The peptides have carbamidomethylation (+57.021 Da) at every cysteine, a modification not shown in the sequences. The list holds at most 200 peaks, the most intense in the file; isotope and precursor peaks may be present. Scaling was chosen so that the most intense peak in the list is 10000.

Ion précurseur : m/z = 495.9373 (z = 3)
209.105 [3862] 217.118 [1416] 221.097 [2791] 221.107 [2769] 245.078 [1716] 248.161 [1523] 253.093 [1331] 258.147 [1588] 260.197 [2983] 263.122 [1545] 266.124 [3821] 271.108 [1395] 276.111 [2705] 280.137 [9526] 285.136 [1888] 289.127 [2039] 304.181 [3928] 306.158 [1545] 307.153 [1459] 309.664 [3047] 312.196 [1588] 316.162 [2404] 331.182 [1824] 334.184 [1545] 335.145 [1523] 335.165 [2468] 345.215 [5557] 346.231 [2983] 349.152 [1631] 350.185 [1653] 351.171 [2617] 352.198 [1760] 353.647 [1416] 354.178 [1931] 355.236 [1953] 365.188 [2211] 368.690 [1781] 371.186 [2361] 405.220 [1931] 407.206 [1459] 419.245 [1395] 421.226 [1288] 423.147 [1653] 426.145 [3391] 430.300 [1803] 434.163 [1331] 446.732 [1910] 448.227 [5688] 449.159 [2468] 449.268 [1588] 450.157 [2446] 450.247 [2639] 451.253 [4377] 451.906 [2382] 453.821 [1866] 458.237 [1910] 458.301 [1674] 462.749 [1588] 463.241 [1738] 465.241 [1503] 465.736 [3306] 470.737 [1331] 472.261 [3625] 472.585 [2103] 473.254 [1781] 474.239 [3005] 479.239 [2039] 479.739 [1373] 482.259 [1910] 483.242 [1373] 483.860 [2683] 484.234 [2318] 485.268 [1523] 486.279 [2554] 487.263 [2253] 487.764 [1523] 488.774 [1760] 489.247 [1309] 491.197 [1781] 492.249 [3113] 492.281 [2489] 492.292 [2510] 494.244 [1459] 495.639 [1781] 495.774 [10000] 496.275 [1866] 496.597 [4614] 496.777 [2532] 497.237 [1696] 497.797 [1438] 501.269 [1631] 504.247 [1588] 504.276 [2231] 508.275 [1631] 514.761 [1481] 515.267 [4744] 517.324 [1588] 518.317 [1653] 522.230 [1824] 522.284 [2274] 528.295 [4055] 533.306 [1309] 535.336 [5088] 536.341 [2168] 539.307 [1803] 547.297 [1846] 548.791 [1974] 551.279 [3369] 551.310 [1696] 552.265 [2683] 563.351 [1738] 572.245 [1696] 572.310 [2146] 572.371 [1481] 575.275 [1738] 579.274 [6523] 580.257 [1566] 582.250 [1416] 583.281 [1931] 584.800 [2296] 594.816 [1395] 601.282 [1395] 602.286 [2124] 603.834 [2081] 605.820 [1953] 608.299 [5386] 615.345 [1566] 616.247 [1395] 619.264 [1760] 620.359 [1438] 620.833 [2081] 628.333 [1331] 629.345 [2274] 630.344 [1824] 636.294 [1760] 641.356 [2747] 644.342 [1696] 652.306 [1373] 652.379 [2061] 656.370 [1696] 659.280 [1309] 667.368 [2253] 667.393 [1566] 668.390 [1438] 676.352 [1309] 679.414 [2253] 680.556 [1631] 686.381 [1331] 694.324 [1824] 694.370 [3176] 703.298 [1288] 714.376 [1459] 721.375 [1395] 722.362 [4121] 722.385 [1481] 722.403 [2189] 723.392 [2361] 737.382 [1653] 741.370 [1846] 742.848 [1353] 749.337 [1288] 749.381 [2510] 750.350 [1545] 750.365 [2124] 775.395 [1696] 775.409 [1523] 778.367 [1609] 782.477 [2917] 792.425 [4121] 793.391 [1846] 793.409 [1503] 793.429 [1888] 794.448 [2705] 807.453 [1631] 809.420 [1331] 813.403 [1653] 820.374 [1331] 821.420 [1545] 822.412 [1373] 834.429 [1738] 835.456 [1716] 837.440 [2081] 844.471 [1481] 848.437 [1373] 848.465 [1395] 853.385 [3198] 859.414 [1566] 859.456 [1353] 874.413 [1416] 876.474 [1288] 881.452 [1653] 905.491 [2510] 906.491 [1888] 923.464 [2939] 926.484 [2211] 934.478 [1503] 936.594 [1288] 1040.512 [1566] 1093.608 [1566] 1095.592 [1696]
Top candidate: none found
Measured neutral mass: 1484.790 Da

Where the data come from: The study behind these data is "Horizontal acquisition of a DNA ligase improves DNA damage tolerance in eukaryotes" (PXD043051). The sample analysed here came from Adineta vaga. Experimental condition: material: whole animal soluble protein extract. Proteolytic enzyme: trypsin. The data come from timsTOF Pro.